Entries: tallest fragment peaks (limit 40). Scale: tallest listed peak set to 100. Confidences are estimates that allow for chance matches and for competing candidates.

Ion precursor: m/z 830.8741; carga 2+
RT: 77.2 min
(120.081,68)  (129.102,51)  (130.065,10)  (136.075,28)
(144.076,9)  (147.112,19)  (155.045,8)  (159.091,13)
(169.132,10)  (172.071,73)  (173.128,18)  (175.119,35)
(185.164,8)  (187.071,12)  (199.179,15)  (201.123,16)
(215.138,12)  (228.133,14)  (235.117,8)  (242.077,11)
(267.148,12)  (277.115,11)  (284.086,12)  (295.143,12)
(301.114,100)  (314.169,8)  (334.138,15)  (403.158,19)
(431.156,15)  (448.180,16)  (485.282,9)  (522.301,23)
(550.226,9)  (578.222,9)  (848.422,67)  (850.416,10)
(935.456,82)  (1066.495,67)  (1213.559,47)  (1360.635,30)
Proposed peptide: NGEFFMSPNDFVTR
Match probability: 99%
Could also be: none in contention
PTMs: none; Intensity explained: 75%; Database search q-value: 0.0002; Taxon: Homo sapiens; Order not shown by the fragments: N1-G2, P8-D10, F11-T13
Peak identities: 301.114 b3+, 935.456 y8+, 172.071 b2+, 120.081 F immonium, 848.422 y7+, 1066.495 y9+, 1213.559 y10+, 175.119 y1+, 1360.635 y11+, 522.301 y4+, 173.128 internal-VT-CO, 448.180 b4+, 201.123 internal-VT, 334.138 internal-GEF, 431.156 b4-NH3+, 187.071 internal-GE, 284.086 b3-NH3+, 267.148 internal-FF-CO, 295.143 internal-FF, 277.115 internal-EF, 578.222 b5-NH3+, 144.076 a2+, 155.045 b2-NH3+

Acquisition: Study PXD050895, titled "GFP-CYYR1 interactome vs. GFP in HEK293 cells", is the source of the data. This sample is of Homo sapiens origin. Sample conditions: strain: HEK293; material: cell lysate; extract: GFP-Trap affinity pull-down. Digest: trypsin. Mass spectrometer Q Exactive HF-X, fragmentation HCD.